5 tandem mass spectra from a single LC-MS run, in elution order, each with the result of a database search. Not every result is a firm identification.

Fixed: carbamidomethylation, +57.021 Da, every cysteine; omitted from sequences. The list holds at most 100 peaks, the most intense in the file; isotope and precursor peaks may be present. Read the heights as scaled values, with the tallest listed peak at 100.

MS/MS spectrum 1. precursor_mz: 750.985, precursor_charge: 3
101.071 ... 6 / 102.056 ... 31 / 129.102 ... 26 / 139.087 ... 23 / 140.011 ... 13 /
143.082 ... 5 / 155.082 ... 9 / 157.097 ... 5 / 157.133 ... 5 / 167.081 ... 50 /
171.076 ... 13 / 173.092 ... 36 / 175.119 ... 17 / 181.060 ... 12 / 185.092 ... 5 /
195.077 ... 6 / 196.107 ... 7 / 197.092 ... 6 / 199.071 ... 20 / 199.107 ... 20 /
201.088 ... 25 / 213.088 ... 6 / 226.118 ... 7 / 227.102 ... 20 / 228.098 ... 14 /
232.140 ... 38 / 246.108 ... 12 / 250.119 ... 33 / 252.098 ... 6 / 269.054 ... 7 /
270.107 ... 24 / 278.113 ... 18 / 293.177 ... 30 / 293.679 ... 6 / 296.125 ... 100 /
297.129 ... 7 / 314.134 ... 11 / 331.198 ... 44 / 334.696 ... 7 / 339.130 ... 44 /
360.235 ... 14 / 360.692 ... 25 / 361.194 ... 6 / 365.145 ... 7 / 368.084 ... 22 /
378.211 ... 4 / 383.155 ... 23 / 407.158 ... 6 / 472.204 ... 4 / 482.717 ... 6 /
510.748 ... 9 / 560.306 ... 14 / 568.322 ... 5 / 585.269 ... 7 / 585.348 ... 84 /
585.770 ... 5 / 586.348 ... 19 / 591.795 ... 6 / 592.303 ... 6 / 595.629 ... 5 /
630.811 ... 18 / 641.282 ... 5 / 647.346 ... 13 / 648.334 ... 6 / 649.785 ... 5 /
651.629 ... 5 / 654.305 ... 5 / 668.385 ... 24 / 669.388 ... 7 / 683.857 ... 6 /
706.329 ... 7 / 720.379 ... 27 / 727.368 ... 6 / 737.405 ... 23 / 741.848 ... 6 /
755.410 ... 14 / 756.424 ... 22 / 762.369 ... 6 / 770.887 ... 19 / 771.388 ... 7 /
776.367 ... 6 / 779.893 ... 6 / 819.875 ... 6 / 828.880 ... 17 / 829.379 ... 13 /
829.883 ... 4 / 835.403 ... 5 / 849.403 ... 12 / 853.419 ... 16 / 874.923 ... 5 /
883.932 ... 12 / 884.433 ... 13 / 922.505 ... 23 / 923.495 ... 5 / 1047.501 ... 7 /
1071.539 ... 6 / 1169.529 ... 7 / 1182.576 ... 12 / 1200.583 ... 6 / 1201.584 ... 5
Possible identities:
* AES[+79.9663]PESSAIESTQST[+79.9663]PQKGR at M+1, fairly high
Residues whose order the peaks leave open: A1-E2, P4-E5, S11-T15, P16-Q17
Annotated peaks: 296.125 (internal PES-H2O); 585.348 (y5); 232.140 (y2); 173.092 (a2); 102.056 (Imm-E); 293.177 (y5++); 201.088 (b2); 668.385 (y6-H3PO4); 270.107 (b3-H3PO4); 368.084 (b3); 586.348 (y5 13C); 828.880 (y15++); 175.119 (y1); 360.235 (y3); 755.410 (y7-H3PO4); 228.098 (internal SSA-H2O); 829.379 (y15++ 13C); 246.108 (internal SSA); 314.134 (internal PES); 1169.529 (y10); 706.329 (y12++); 297.129 (internal PES-H2O 13C); 334.696 (y6-H3PO4++); 669.388 (y6-H3PO4 13C); 585.269 (y10++); 1071.539 (y10-H3PO4); 779.893 (y15-H3PO4++); 101.071 (Imm-Q); 776.367 (y14-H2O++); 741.848 (y13++); 293.679 (y5++ 13C); 819.875 (y15-H2O++); 482.717 (y8-NH3++); 1200.583 (y11-H3PO4); 649.785 (y11++); 1201.584 (y11-H3PO4 13C); 585.770 (y10++ 13C); 568.322 (y5-NH3); 641.282 (y11-NH3++); 829.883 (y15++ 13C2); 378.211 (y7-H3PO4++); 472.204 (internal PESSA)

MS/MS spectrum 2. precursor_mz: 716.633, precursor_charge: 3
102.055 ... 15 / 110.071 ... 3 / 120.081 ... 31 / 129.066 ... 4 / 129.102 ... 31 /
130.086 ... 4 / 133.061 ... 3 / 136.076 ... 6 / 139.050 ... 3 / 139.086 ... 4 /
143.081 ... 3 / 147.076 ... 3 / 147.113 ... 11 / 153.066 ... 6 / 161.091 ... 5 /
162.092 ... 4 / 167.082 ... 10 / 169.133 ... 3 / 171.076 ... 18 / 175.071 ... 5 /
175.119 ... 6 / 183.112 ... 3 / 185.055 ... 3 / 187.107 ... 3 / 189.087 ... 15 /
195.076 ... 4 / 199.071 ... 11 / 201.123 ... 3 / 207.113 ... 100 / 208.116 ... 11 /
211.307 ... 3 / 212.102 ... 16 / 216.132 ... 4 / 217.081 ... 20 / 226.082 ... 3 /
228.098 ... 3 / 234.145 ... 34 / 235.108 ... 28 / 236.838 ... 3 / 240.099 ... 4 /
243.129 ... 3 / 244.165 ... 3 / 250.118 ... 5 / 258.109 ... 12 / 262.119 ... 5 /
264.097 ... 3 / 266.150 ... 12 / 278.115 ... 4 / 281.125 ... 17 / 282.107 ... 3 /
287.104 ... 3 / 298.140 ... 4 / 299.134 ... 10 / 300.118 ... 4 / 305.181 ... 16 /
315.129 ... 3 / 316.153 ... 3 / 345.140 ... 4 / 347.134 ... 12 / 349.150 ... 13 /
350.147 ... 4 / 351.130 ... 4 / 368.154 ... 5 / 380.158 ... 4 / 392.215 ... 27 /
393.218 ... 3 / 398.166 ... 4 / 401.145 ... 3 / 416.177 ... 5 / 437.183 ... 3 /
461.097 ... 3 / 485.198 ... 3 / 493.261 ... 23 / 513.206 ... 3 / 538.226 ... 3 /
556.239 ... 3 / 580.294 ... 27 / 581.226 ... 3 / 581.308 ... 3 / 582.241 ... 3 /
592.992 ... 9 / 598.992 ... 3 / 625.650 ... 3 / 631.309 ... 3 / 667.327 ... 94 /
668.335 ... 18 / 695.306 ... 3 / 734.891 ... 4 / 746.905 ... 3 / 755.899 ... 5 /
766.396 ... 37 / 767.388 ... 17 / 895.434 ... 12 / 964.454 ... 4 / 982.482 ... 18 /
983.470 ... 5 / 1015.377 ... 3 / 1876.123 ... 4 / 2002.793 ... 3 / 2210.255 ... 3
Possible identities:
* SFNYS[+79.9663]PNSSTSEVSSTSASK at M+1, medium
* SFNYSPNS[+79.9663]STSEVSSTSASK at M+1, very low
* SFNYSPNSS[+79.9663]TSEVSSTSASK at M+1, very low
Annotated peaks (best match): 207.113 (a2); 667.327 (y7); 766.396 (y8); 234.145 (y2); 129.102 (y1-H2O); 120.081 (Imm-F); 235.108 (b2); 580.294 (y6); 392.215 (y4); 493.261 (y5); 217.081 (internal SE); 171.076 (internal ST-H2O); 668.335 (y7 13C); 281.125 (internal PNS-H2O); 305.181 (y3); 212.102 (internal PN); 102.055 (Imm-E); 189.087 (internal ST); 349.150 (b3); 895.434 (y9); 199.071 (internal SE-H2O); 147.113 (y1); 208.116 (a2 13C); 299.134 (internal PNS); 136.076 (Imm-Y); 175.071 (internal SS); 250.118 (internal NY-CO); 262.119 (internal FN); 161.091 (internal ST-CO); 964.454 (y10-H2O); 216.132 (y2-H2O); 298.140 (internal SEV-H2O); 130.086 (y1-NH3); 278.115 (internal NY); 147.076 (internal SS-CO); 393.218 (y4 13C); 316.153 (internal SEV); 187.107 (internal VS)

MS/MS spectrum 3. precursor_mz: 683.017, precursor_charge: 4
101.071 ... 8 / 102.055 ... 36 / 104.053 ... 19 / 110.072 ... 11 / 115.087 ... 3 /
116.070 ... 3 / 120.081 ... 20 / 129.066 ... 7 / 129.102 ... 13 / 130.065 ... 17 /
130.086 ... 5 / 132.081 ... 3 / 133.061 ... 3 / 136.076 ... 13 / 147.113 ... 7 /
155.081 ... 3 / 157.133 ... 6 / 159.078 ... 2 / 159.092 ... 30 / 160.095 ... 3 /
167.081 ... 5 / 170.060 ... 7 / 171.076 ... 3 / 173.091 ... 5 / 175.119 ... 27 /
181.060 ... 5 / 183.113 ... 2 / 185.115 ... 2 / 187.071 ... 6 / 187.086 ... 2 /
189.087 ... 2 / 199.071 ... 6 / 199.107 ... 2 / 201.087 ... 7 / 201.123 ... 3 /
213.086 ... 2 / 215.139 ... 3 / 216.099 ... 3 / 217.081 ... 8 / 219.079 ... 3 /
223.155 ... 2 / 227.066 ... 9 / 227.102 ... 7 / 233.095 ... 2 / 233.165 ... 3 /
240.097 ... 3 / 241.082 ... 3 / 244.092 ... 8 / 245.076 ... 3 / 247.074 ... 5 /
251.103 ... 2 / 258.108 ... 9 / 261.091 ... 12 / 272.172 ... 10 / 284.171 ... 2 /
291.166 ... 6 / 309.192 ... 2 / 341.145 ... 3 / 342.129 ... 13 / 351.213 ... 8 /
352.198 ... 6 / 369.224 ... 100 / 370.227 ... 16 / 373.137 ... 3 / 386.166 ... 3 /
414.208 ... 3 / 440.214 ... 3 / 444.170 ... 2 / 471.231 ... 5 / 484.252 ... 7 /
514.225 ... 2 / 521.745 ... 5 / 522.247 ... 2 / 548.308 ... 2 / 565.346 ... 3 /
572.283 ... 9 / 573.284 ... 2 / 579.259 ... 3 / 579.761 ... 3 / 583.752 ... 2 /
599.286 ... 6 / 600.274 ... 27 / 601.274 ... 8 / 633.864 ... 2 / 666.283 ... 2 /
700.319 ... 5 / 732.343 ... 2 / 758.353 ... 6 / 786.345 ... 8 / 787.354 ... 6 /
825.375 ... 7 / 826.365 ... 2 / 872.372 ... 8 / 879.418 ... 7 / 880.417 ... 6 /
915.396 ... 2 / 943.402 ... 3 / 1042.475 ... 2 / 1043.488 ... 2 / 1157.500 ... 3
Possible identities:
* AGEQQLS[+79.9663]EPEDMEMEAGDTDDPPR at M+2, high
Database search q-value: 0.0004 | Residues whose order the peaks leave open: A1-G2, L6-E15, G17-D18, T19-D20
Annotated peaks: 369.224 (y3); 102.055 (Imm-E); 175.119 (y1); 104.053 (Imm-M); 370.227 (y3 13C); 342.129 (internal PED); 272.172 (y2); 258.108 (b3); 244.092 (internal AGD); 101.071 (a2); 351.213 (y3-H2O); 872.372 (y8); 129.066 (b2); 484.252 (y4); 825.375 (b8-H3PO4); 352.198 (y3-NH3); 700.319 (y6); 386.166 (b4); 240.097 (b3-H2O); 373.137 (internal EAGD); 943.402 (y9); 514.225 (b5); 185.115 (y3++)

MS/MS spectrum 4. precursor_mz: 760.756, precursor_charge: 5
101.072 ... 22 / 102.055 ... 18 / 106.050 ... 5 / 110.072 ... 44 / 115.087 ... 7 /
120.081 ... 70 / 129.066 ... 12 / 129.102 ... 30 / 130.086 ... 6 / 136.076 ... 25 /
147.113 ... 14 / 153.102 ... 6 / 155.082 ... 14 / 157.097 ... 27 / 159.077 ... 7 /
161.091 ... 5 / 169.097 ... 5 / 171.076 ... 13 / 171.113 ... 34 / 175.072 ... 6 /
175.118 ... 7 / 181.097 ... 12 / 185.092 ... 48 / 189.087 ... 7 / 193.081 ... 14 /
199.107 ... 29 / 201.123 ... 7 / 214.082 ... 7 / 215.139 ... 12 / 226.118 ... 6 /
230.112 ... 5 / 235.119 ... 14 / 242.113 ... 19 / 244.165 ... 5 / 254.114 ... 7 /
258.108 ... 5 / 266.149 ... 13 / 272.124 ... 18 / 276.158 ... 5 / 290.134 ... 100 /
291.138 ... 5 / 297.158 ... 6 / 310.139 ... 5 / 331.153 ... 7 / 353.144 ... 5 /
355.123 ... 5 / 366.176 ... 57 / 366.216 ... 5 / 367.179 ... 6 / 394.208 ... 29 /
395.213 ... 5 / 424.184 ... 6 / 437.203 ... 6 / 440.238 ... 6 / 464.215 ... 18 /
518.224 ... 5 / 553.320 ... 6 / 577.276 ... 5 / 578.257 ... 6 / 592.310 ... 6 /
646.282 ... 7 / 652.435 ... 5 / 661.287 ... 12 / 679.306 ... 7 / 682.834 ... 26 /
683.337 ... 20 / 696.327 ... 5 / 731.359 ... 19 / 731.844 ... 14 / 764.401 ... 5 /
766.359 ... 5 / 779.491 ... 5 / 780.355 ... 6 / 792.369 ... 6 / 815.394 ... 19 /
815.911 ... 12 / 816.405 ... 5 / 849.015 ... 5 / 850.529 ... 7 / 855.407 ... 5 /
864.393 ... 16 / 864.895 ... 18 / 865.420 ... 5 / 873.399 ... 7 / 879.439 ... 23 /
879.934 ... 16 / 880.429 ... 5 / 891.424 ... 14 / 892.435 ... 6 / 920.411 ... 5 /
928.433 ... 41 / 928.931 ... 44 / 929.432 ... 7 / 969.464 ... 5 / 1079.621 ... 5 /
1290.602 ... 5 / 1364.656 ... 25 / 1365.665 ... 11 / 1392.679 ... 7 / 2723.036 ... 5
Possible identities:
* VEHPNGTGVLGPHS[+79.9663]PPAQPTPGPPDNTLQETGTFPSS at M+2, medium
* VEHPNGTGVLGPHS[+79.9663]PPAQPTPGPPDN[+0.9840]TLQETGTFPSS at M+1, very low
Annotated peaks (best match): 290.134 (y3); 120.081 (Imm-F); 366.176 (b3); 185.092 (internal PS); 110.072 (Imm-H); 928.931 (b18++ 13C); 928.433 (b18++); 171.113 (internal LG); 129.102 (internal GV-CO); 199.107 (internal PT); 394.208 (internal PPAQ); 157.097 (internal GV); 682.834 (b14-H3PO4++); 1364.656 (b14-H3PO4); 879.439 (b18-H3PO4++); 101.072 (Imm-Q); 683.337 (b14-H3PO4++ 13C); 731.359 (b15-H3PO4++); 815.394 (b17-H3PO4++); 102.055 (Imm-E); 272.124 (y3-H2O); 864.895 (b17++ 13C); 464.215 (internal PGPPD); 879.934 (b18-H3PO4++ 13C); 864.393 (b17++); 891.424 (b9); 235.119 (internal HP); 193.081 (y2); 155.082 (internal GP); 266.149 (internal PPA); 181.097 (internal PT-H2O); 215.139 (internal TL); 1365.665 (b14-H3PO4 13C); 201.123 (a2); 929.432 (b18++ 13C2); 159.077 (internal GT); 424.184 (internal PPDN); 780.355 (b15++); 367.179 (b3 13C); 578.257 (internal PGPPDN); 437.203 (y4); 175.072 (y2-H2O); 226.118 (internal QP); 592.310 (internal PPAQPT); 892.435 (b9 13C); 792.369 (b8); 291.138 (y3 13C); 258.108 (internal QE); 310.139 (internal PPD); 169.097 (internal PA); 577.276 (b5); 230.112 (internal QE-CO); 696.327 (y7); 106.050 (y1); 855.407 (b17-H2O++); 880.429 (b18-H3PO4++ 13C2); 395.213 (internal PPAQ 13C)

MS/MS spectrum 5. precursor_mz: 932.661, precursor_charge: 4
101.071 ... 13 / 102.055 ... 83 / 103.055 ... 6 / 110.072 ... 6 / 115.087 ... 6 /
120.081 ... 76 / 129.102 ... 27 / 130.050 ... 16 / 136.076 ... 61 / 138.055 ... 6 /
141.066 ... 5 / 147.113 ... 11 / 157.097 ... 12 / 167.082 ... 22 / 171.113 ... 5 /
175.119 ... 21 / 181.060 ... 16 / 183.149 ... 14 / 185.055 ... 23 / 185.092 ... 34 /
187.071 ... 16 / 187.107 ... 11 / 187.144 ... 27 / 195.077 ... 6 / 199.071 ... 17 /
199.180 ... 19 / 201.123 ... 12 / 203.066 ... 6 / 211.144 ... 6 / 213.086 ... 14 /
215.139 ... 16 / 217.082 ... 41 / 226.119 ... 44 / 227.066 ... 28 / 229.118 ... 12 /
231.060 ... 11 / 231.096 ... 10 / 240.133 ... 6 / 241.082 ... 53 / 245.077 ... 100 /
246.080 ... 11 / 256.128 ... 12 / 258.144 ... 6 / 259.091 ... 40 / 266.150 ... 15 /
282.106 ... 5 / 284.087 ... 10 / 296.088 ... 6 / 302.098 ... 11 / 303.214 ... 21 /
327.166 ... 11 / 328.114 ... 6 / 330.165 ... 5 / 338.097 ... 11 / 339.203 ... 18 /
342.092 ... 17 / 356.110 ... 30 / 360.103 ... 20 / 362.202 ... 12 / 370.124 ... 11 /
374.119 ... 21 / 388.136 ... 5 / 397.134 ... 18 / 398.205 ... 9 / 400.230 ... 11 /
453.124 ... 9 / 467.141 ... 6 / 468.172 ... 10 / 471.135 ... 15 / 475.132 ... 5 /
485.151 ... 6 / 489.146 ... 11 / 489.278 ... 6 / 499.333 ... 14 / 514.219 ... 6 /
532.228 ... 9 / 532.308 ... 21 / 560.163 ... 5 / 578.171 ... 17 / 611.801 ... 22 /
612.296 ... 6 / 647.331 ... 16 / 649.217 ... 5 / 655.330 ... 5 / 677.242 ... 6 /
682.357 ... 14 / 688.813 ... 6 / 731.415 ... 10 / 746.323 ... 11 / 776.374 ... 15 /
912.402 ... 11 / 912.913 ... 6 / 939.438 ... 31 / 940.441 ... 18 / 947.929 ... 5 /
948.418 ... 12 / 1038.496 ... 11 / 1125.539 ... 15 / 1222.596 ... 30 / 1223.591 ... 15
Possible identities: no reliable match

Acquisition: Organism: Homo sapiens. For digestion, trypsin was used. The instrument was Q Exactive Plus, and the fragmentation method was HCD.